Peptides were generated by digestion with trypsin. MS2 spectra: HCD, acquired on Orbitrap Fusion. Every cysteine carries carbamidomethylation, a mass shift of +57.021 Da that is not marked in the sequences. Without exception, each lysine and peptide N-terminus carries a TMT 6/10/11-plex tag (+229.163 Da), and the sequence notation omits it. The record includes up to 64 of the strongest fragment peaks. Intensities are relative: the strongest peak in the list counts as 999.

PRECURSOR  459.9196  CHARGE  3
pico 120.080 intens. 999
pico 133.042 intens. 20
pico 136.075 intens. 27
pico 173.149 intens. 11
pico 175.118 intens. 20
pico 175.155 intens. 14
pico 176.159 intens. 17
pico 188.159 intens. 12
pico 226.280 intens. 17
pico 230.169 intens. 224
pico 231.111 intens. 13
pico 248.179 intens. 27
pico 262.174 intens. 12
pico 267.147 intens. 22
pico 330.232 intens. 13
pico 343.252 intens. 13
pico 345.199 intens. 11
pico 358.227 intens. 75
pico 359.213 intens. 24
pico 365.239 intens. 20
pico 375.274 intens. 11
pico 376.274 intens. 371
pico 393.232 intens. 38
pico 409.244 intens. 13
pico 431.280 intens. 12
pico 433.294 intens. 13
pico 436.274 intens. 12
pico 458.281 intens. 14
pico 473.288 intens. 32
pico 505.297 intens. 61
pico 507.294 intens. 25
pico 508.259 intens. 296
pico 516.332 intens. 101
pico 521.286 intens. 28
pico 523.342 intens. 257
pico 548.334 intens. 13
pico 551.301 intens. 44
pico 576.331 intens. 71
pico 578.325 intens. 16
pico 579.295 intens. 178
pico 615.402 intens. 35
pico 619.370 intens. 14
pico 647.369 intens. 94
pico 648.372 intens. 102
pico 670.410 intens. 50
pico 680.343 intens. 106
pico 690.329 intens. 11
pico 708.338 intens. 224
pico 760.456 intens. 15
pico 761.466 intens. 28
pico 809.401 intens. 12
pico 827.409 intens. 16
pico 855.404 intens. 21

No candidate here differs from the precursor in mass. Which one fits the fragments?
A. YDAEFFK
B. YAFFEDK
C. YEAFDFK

YDAEFFK, candidate A.

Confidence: 98%
Peak assignments:
376.274,y1
523.342,y2
262.174,y2++
670.410,y3
393.232,b1
508.259,b2
579.295,b3
708.338,b4
855.404,b5
690.329,b4-H2O
365.239,a1
551.301,a3
680.343,a4
827.409,a5
120.080,imm(F)
136.075,imm(Y)
230.169,tag ion